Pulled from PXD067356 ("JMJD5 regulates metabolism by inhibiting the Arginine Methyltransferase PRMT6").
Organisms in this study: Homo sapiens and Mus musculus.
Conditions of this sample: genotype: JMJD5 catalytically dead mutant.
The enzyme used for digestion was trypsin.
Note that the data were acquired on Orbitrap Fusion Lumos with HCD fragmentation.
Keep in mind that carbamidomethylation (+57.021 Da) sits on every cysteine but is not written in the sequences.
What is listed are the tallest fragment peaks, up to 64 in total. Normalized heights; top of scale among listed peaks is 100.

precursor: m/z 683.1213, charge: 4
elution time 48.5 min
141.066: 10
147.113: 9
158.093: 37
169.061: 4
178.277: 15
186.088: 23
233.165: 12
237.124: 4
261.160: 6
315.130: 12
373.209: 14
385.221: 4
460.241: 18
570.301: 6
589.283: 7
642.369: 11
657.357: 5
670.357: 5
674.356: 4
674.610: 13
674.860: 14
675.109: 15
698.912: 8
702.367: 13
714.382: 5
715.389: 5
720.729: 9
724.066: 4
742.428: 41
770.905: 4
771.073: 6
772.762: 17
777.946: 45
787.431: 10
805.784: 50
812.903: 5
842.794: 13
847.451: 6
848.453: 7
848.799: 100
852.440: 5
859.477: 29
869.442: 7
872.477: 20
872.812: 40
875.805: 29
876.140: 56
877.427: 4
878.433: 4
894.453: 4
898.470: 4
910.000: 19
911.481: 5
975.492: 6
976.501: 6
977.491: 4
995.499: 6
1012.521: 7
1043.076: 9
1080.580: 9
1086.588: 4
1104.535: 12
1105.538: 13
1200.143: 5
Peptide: NAEVRPPFTYASLIRQAILESPEK
Chance of being right: 0.99
Competing matches: none close
Modified residues: none
Chemical formula: C123H197N33O37
Neutral mass: 2728.456 Da
Fragment matches: 848.799 y22+++ | 805.784 y21+++ | 777.946 y14++ | 742.428 y13++ | 872.812 y23+++ isotope | 158.093 a2 | 859.477 y15++ | 186.088 b2 | 872.477 y23+++ | 910.000 y16++ | 460.241 y4 | 772.762 y20+++ | 373.209 y3 | 702.367 y6 | 315.130 b3 | 642.369 y11++ | 1080.580 y19++ | 720.729 y19+++ | 147.113 y1 | 698.912 y12++ | 589.283 y5 | 1012.521 b9 | 995.499 b9-NH3 | 570.301 b5 | 911.481 b8 | 894.453 b8-NH3 | 169.061 b2-NH3 | 385.221 internal EVR